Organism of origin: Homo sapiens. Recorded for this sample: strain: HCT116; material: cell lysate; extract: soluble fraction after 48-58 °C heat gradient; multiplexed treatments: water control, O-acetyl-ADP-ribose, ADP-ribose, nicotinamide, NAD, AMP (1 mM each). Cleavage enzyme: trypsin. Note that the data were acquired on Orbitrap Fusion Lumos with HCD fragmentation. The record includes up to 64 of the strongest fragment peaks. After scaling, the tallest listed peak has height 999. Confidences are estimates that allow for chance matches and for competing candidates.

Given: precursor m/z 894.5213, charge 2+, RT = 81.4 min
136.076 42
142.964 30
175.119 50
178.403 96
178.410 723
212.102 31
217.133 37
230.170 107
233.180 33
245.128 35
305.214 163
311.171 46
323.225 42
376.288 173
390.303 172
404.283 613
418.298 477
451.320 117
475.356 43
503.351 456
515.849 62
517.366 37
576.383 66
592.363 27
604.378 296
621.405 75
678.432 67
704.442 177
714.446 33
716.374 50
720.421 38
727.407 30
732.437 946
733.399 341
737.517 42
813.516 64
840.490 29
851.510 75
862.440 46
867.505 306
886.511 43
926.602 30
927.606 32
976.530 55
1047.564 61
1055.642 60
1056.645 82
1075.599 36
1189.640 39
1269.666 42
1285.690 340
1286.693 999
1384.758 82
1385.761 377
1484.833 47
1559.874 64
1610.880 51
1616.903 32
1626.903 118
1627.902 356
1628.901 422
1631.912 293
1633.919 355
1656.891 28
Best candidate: (+304.21)-VVPNVIEPSFGLGR (prob. 99%)
Chemical formula: C76[13C]7H135N19[15N]2O22
Matched intensity: 25%
Bond coverage: 7 of 13
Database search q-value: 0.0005
Protein: Glycine--tRNA ligase (GARS1, P41250)
Protein positions: 570-583
Species: Homo sapiens
Precursor neutral mass: 1787.028 Da
Specificity: one end was not made by the enzyme
Peak identities:
- y1, 175.119
- cleaved tag, 305.214
- int. VPN, 311.171
- a1, 376.288
- b1, 404.283
- a2, 475.356
- b2, 503.351
- b4, 714.446
- y7-NH3, 716.374
- y7, 733.399
- b5, 813.516
- y8, 862.440
- b6, 926.602
- b6 iso1, 927.606
- b7, 1055.642
- y12, 1285.690
- y13, 1384.758